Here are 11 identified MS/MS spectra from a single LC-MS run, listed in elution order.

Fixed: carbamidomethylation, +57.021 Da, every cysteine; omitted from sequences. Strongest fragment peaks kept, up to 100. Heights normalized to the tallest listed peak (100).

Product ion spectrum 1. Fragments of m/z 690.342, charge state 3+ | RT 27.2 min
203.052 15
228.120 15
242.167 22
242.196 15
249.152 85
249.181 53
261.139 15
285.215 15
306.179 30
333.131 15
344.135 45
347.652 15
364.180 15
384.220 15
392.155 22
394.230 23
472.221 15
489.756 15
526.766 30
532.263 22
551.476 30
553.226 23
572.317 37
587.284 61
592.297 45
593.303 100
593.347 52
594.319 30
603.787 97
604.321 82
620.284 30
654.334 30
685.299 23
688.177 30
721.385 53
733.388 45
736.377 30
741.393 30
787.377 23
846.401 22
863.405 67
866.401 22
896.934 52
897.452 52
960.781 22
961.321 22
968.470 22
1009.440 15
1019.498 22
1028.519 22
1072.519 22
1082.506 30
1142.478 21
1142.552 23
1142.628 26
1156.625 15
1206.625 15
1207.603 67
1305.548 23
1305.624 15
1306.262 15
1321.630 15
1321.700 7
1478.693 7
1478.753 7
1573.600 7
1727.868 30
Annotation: y5 (593.303) | y6 +K (721.385) | y9^2 +PSM(ox) (526.766) | y11 +PG (1206.625) | y11^2 (603.787) | y12 +D (1321.630) | y16^2 (896.934) | b5 (620.284) | b7 +KD (863.405) | b14^2 (787.377) | b7-NH3 (846.401) | b8-NH3^2 (472.221) | b11-H2O^2 (592.297) | a2 (249.152) | a3 (364.180)
First choice: YIDDLKDPGPSM(ox)KPYSAR (confidence 0.90)
Stretches of unproven order: Y1-I2, D3-L5, P8-G9, P10-M12, Y15-R18

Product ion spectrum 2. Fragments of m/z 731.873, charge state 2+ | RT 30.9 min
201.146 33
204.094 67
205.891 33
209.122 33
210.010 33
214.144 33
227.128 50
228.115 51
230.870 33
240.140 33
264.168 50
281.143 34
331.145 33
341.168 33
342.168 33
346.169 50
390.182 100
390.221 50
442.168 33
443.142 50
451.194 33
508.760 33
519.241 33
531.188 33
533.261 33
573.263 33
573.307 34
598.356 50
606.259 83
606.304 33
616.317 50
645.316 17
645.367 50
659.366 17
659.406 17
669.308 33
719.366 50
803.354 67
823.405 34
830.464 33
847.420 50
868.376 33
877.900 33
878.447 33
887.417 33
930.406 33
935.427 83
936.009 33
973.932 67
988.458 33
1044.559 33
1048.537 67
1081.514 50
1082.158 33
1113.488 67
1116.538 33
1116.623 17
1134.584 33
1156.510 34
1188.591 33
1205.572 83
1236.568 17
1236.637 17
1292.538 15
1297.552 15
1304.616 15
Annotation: y4 (519.241) | y5 +S (606.259) | y6 +I (719.366) | y7 +Q (847.420) | y10 +SLS (1134.584) | y11 +A (1205.572) | b7 (616.317) | y10-H2O (1116.538) | y11-NH3 (1188.591) | b3-H2O (240.140)
First choice: SAVASLSQISENEK (confidence 0.90)
Stretches of unproven order: S1-V3, S5-S7, E11-K14

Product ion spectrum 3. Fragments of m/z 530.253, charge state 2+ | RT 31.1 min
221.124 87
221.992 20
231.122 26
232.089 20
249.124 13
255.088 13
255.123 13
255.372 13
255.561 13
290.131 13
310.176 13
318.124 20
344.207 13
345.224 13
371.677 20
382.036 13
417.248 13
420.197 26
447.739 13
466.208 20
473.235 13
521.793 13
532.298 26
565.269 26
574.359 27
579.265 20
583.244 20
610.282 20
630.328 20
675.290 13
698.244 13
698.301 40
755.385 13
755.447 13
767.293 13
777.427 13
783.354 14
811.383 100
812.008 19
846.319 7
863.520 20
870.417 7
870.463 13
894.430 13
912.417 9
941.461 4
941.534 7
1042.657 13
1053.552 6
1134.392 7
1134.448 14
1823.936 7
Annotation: y2 +YK (310.176) | y6 (698.301) | y7 +L (811.383) | b2 +FT (249.124) | y5-H2O (565.269) | y8-H2O (894.430)
First choice: FTLDGSEYK (confidence 0.99)
Stretches of unproven order: F1-T2, D4-E7, Y8-K9

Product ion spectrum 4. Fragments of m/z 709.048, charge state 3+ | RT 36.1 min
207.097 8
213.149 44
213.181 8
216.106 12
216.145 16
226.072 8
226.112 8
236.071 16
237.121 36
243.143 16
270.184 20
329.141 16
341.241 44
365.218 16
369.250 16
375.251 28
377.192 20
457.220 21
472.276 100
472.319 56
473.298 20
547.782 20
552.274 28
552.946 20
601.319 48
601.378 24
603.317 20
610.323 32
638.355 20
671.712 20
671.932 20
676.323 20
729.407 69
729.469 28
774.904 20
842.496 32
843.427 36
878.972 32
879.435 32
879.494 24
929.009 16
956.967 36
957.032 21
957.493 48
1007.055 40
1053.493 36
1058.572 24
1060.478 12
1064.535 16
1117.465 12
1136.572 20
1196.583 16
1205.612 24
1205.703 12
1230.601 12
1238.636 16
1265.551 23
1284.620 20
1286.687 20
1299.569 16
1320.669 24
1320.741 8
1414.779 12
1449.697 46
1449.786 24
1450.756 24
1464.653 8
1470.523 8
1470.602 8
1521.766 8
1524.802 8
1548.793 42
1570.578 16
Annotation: y4 (472.276) | y5 +E (601.319) | y6 +K (729.407) | y6^2 (365.218) | y7 +I (842.496) | y9 +ES (1058.572) | y10 +F (1205.612) | y10^2 (603.317) | y11 +D (1320.669) | y12 +E (1449.697) | y13 +V (1548.793) | y13^2 (774.904) | y14^2 +H (843.427) | y15^2 +A (878.972) | y17^2 +GV (956.967) | b3 +IVG (270.184) | b4 +V (369.250) | b11 (1196.583) | b14 +SIK (1524.802)
First choice: IVGVAHVEDFESIKEPSIR (confidence 0.99)
Stretches of unproven order: I1-V2, P16-R19

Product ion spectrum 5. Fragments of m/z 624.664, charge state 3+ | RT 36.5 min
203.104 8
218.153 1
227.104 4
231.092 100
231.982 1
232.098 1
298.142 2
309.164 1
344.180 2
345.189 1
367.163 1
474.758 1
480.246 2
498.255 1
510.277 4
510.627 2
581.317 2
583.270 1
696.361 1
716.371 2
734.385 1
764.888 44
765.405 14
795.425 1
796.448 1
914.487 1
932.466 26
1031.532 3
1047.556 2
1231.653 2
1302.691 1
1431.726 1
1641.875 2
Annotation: y2 +AK (218.153) | y5 +VYT (581.317) | y6 +D (696.361) | y7 +V (795.425) | y8 +H (932.466) | y9 +V (1031.532) | y11 +SI (1231.653) | y12 +A (1302.691) | y13 +E (1431.726) | y13^2 (716.371) | y14^2 +P (764.888) | y15 +L (1641.875) | b2 +TE (231.092) | b3 +L (344.180) | y8-H2O (914.487) | a2 (203.104) | internal PE (227.104) | internal PEA (298.142) | internal PEASI (498.255) | b2 M+1 (232.098)
First choice: TELPEASIVHVDVYTAK (confidence 0.99)
Stretches of unproven order: T1-E2, S7-I8, V13-T15, A16-K17

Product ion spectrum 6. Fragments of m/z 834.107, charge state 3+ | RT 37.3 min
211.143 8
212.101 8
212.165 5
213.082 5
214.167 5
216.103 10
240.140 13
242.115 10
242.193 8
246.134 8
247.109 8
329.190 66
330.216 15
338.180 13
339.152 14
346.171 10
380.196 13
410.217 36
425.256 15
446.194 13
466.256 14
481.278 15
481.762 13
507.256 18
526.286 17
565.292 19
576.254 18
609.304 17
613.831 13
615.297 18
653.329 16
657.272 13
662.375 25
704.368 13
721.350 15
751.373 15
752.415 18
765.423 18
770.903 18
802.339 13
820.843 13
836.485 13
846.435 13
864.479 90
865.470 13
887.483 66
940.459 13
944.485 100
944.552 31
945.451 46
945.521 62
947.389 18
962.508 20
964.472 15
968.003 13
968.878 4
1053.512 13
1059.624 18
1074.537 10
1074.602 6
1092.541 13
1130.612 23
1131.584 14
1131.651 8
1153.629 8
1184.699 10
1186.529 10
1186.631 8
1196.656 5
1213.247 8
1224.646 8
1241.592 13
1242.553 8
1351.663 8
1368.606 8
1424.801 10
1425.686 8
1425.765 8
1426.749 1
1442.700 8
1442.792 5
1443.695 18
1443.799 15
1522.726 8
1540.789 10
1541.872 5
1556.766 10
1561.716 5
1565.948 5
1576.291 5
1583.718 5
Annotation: y6 (662.375) | y8 +PQ (887.483) | y9 +G (944.485) | y11 +SV (1130.612) | y14 +PSQ (1442.700) | y22^2 (1186.631) | b4 (329.190) | b5 +H (466.256) | b6 +V (565.292) | b7 +W (751.373) | b8 +L (864.479) | b9^2 +P (481.278) | b15 (1556.766) | y4-NH3 (425.256) | y12-NH3 (1241.592) | y14-NH3 (1425.686) | y15-NH3 (1522.726) | b8-H2O (846.435) | b12-H2O (1224.646) | a8 (836.485) | internal VTH (338.180) | internal PPPSQ (507.256) | b8 M+1 (865.470)
First choice: AGVTHVWLPPPSQSVGPQGYLPGR (confidence 0.99)
Stretches of unproven order: A1-G2, V3-T4, P11-Q13, S14-V15, P17-Q18, G19-R24

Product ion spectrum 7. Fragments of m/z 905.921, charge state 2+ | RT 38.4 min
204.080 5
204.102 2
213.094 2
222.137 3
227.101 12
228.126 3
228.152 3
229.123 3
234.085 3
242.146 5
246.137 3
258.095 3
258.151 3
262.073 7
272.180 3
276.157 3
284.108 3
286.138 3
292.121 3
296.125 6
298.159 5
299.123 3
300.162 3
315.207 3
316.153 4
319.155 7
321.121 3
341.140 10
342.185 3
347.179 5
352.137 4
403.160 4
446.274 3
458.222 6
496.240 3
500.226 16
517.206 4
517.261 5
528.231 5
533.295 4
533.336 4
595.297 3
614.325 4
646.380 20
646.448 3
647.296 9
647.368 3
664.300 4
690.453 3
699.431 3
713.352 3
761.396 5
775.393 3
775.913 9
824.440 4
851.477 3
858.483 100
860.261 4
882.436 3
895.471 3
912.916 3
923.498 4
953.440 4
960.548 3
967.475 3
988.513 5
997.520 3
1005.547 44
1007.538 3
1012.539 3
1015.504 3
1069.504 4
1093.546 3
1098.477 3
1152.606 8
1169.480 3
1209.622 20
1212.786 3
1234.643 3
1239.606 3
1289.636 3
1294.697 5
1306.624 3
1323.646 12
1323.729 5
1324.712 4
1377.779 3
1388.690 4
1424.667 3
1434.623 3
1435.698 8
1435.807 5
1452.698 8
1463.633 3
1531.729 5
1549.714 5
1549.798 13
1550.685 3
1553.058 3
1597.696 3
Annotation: y4 (446.274) | y5 +S (533.295) | y6 +L (646.380) | y7 +D (761.396) | y8 +P (858.483) | y9 +F (1005.547) | y10 +F (1152.606) | y11 +G (1209.622) | y12 +N (1323.646) | y13 +E (1452.698) | y14 +P (1549.798) | y14^2 (775.393) | y2-NH3 (229.123) | y9-NH3 (988.513) | y12-NH3 (1306.624) | y13-NH3 (1435.698) | y14-H2O (1531.729) | b3-H2O (341.140) | a2 (234.085) | internal PE (227.101) | internal DLS (316.153)
First choice: CTPENGFFPDLSTVAR (confidence 0.99)
Stretches of unproven order: C1-T2, T13-R16

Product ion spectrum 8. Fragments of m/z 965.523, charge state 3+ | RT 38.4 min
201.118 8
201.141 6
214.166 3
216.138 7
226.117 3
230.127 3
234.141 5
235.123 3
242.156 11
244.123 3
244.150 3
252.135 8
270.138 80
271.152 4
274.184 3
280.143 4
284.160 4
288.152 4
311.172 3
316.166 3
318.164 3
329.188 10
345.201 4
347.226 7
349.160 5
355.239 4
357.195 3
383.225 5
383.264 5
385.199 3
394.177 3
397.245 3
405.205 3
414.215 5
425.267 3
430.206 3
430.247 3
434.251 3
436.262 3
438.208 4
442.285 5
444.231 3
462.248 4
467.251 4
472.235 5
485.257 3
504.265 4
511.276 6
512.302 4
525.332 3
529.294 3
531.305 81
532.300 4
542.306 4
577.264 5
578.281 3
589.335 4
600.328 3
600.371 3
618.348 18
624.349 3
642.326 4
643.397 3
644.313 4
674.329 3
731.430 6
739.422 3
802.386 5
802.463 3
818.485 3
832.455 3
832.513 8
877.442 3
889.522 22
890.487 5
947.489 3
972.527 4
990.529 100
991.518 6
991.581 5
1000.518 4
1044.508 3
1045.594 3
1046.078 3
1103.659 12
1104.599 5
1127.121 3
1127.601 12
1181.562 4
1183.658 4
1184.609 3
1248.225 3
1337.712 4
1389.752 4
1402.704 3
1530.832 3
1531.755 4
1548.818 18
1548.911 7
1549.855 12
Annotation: y2 +SK (234.141) | y3 +L (347.226) | y4 +S (434.251) | y5 +P (531.305) | y6 +S (618.348) | y7 +I (731.430) | y8 +T (832.455) | y9 +G (889.522) | y11 +LT (1103.659) | y13 +SF (1337.712) | y15 +PN (1548.818) | y20^2 (1045.594) | y21^2 +Y (1127.121) | y22^2 +L (1183.658) | b2 +VT (201.118) | b3 +S (288.152) | b5 +IQ (529.294) | b9 (990.529) | y2-H2O (216.138) | y6-H2O (600.328) | y9-H2O^2 (436.262) | y15-H2O (1530.832) | y15-NH3 (1531.755) | y26-NH3^2 (1389.752) | b3-H2O (270.138) | b4-H2O (383.225) | b5-H2O (511.276) | b6-H2O (624.349) | b9-H2O (972.527) | internal QLY (405.205) | y5 M+1 (532.300) | b9 M+1 (991.518)
First choice: VTSIQLYGQLDKPNSFLTGTISPSLSK (confidence 0.99)
Stretches of unproven order: V1-T2, I4-Q5, G8-Q9, L10-K12, P13-N14, S15-F16, L17-T18, S26-K27

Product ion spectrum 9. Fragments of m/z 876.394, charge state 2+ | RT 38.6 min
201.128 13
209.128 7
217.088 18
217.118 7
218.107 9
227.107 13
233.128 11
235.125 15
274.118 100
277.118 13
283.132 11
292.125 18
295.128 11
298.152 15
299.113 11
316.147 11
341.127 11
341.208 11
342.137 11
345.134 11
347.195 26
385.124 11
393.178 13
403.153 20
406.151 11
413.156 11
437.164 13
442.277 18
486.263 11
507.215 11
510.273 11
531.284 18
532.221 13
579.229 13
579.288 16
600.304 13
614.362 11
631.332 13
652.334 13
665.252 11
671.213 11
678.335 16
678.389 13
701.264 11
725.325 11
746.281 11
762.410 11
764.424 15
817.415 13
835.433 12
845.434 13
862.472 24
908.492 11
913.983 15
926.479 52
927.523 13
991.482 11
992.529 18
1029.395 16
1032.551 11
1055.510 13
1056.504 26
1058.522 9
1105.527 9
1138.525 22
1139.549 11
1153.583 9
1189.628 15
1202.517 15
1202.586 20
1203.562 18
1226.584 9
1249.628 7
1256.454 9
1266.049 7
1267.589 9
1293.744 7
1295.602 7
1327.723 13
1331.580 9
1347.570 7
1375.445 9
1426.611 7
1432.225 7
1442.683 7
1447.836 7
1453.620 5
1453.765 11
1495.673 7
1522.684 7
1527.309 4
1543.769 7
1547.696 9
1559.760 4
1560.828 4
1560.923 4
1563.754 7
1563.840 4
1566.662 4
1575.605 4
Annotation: y3 +AEK (347.195) | y6 +M(ox)AL (678.335) | y8 +TF (926.479) | y9 +E (1055.510) | y10 +F (1202.586) | y11 +E (1331.580) | b3 +FSG (292.125) | y4-H2O (442.277) | y8-CH4SO (862.472) | y12-H2O (1442.683) | b3-H2O (274.118) | b4-H2O (403.153) | b5-H2O (532.221) | internal EFET (507.215)
First choice: FSGEEFETFM(ox)ALAEK (confidence 0.99)
Stretches of unproven order: F1-G3, T8-F9, M10-L12, A13-K15

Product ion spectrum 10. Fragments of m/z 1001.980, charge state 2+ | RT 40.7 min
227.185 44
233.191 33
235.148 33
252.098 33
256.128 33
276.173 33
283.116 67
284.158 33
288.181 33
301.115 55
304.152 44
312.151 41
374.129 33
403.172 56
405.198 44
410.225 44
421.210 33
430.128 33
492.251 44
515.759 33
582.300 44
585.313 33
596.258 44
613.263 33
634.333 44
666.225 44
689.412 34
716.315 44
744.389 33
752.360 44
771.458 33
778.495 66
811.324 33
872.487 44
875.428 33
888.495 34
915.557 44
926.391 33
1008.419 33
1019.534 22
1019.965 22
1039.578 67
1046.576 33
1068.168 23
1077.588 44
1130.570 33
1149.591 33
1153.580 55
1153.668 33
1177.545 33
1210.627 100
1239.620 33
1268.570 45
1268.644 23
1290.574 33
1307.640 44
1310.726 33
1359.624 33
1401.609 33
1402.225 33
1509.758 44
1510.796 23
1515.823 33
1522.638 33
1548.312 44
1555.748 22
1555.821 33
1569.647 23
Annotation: y8 (1039.578) | y9 +N (1153.580) | y10 +G (1210.627) | y13 +DMV (1555.748) | b3 +EGN (301.115)
First choice: EGNFDMVGNNFPVFFIR (confidence 0.90)
Stretches of unproven order: E1-N3, D5-V7, N10-R17

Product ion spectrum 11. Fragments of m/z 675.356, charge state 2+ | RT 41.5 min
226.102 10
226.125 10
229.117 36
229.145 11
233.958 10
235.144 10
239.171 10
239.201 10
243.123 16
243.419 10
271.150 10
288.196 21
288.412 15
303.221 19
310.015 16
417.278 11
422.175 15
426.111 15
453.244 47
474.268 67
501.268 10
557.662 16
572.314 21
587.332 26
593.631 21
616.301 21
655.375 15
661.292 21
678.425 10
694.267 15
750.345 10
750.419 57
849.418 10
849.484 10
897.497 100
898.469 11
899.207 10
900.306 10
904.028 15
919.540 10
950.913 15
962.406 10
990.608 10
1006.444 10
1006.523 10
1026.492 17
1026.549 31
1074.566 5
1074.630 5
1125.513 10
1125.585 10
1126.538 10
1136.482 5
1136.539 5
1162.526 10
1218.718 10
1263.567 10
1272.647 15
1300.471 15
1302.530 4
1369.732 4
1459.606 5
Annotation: y2 +IR (288.196) | y4 +GE (474.268) | y5 +L (587.332) | y6 +Y (750.419) | y7 +F (897.497) | y8 +E (1026.549) | y9 +V (1125.585) | b4 (453.244)
First choice: (pyro)-QLVEFYLGEIR (confidence 0.99)
Stretches of unproven order: Q1-L2, G8-E9, I10-R11

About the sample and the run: Sampled organism(s): Corchorus olitorius. Experimental condition: strain: O-4; material: seedling. Digestion enzyme: trypsin. Source instrument: TripleTOF 6600.